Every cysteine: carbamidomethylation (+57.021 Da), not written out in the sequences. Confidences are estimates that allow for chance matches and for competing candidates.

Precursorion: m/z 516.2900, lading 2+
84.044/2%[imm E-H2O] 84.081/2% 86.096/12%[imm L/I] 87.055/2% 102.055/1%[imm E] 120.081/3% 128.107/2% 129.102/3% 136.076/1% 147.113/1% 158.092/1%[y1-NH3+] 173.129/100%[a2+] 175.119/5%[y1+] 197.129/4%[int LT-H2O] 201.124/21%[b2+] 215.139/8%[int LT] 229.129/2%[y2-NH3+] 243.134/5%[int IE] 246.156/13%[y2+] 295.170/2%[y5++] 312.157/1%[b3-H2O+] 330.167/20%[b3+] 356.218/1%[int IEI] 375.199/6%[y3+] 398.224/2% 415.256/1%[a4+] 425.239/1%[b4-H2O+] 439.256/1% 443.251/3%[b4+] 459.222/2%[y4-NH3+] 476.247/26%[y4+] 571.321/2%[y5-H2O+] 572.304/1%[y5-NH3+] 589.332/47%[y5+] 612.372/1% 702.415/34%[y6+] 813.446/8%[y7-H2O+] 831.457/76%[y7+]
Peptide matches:
  SIEILTEAR, 99%
Molecular formula: C44H78N12O16 | Monoisotopic mass: 1030.5659 Da | Precursor error: -0.4 ppm | Explained intensity: 96% | Bond coverage: 7 of 8 | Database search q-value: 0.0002 | From protein: Uncharacterized protein (KIW84_064008, A0A9D4WBJ9) | Location: 267-275 | Taxon: Pisum sativum | Precursor neutral mass: 1030.565 Da

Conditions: The material is from Lathyrus oleraceus. Recorded for this sample: material: chloroplast membrane fraction; extract: sucrose gradient membrane fraction, in-gel tryptic digest. enzyme=trypsin. Source instrument: Orbitrap Eclipse.